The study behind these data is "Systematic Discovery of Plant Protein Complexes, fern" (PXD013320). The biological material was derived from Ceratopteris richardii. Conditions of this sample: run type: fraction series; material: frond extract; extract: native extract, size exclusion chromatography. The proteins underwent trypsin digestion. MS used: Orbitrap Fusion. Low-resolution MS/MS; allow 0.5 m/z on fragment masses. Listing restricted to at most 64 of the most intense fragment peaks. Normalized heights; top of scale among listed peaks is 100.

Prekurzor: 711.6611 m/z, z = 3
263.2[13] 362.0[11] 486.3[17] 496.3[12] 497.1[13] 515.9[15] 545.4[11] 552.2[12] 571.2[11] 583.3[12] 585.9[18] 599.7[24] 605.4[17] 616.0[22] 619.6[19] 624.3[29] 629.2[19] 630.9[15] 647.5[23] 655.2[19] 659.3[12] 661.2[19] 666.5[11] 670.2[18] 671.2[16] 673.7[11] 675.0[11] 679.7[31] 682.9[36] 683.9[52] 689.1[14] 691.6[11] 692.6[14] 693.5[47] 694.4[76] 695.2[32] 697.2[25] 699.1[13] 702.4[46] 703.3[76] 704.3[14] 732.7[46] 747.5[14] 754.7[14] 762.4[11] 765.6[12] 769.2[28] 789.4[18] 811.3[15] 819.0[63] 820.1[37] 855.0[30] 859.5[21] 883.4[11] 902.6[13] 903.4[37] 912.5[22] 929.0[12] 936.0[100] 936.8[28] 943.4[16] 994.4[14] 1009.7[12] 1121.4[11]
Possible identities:
#1 FDYAGGFHNVQQVSASDYK | 99%
Mods: none
Molecular formula: C96H133N25O31
Mass error: +0.7 ppm
Taxon: Ceratopteris richardii
Neutral mass: 2131.961 Da
Annotated peaks: 263.2 (b2); 497.1 (b4); 583.3 (y5); 670.2 (y6); 682.9 (b12(2+)); 732.7 (b13(2+)); 769.2 (y7); 811.3 (b15(2+)); 819.0 (y15(2+)); 903.4 (b17-H2O(2+)); 912.5 (b17(2+)); 936.0 (y17(2+))